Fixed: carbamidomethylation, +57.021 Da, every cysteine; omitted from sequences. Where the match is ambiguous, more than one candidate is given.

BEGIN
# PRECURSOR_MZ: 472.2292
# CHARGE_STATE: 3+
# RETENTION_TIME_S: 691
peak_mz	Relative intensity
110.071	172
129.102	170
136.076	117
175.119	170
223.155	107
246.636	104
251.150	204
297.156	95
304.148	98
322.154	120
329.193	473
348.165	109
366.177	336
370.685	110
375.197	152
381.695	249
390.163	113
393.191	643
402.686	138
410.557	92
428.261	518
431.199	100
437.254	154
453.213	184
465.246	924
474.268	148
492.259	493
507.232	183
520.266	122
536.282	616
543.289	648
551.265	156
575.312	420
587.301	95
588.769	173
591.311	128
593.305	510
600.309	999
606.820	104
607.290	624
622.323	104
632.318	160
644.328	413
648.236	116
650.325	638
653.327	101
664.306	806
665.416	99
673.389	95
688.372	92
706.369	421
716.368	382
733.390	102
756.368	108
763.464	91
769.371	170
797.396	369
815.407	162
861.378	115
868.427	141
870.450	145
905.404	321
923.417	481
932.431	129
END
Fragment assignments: 175.119 = y1, 322.154 = y2, 393.191 = y3, 492.259 = y4, 246.636 = y4^2, 607.290 = y5, 304.148 = y5^2, 664.306 = y6, 251.150 = b2, 366.177 = b3, 465.246 = b4, 536.282 = b5, 593.305 = b6, 297.156 = b6^2, 650.325 = b7, 923.417 = b10, 329.193 = y3-64, 428.261 = y4-64, 543.289 = y5-64, 600.309 = y6-64, 402.686 = y8-18^2, 431.199 = y9-18^2, 932.431 = y10-18, 348.165 = b3-18, 632.318 = b7-18, 905.404 = b10-18, 453.213 = b10-18^2, 223.155 = a2, 110.071 = immonium H
Best candidate: HLDVAGGTGDVAM(ox)R (confident)
Modified residues: oxidation on M13
Elemental formula: C57H95N19O21S
Precursor error: -0.9 ppm
Matched intensity: 65%
Source protein: 2-methoxy-6-polyprenyl-1,4-benzoquinol methylase, mitochondrial (COQ5, A0A7S0VRP3)
Precursor neutral mass: 1413.666 Da
Residues the ladder does not order: H1-L2

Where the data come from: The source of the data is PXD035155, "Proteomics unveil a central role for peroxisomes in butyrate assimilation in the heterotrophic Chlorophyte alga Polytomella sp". Species: Polytomella sp. SAG 198.80. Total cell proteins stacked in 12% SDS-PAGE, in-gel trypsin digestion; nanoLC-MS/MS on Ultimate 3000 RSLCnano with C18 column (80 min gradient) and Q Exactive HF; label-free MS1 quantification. The sample: strain: SAG 198.80; material: cells; medium: HAP medium with acetate (1 gC/L); time: exponential growth phase. Protease: trypsin. Source instrument: Q Exactive HF.